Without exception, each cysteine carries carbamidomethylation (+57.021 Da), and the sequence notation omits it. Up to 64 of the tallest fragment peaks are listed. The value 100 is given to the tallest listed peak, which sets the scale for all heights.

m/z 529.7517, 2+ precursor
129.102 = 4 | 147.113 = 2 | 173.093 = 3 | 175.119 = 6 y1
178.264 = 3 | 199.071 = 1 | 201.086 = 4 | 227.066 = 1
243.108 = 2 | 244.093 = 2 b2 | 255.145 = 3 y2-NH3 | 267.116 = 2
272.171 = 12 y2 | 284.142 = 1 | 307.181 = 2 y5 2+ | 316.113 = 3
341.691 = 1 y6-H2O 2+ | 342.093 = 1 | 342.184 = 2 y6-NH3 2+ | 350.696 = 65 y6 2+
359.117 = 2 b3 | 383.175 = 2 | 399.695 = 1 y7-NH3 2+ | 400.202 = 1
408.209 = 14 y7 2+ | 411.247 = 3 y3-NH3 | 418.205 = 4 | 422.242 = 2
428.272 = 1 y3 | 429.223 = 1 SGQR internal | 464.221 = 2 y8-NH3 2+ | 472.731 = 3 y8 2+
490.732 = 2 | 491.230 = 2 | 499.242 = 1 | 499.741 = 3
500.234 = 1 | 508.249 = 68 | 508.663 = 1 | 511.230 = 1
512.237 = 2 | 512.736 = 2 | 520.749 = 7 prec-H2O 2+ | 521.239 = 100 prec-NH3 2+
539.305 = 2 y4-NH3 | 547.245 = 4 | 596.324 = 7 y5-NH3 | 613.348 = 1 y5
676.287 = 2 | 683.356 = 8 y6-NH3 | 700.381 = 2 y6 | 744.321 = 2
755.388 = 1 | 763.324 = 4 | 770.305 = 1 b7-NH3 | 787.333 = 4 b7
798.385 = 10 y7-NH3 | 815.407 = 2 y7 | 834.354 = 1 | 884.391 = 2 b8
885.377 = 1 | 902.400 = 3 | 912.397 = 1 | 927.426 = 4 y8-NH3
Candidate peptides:
1. (+43.01)-AEDSGQRPR, fairly high, 85%
Mods: carbamylation on the N-terminus
Molecular formula: C40H67N17O17
Monoisotopic mass: 1057.4901 Da
Mass error: -1.2 ppm
Cleavages seen: 7 of 8
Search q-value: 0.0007
Protein: Y-box-binding protein 2 (Ybx2, Q9Z2C8)
Position in protein: 215-223
Precursor neutral mass: 1057.489 Da
Order not fixed by the main ion series: G5-Q6

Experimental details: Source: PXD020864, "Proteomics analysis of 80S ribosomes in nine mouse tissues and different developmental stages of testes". Sample organism: Mus musculus. Recorded for this sample: material: testis; time: 4 weeks postnatal; extract: 80S ribosome (monosome) proteins. Proteins were digested with trypsin. Instrument and fragmentation method: Orbitrap Fusion Lumos, HCD.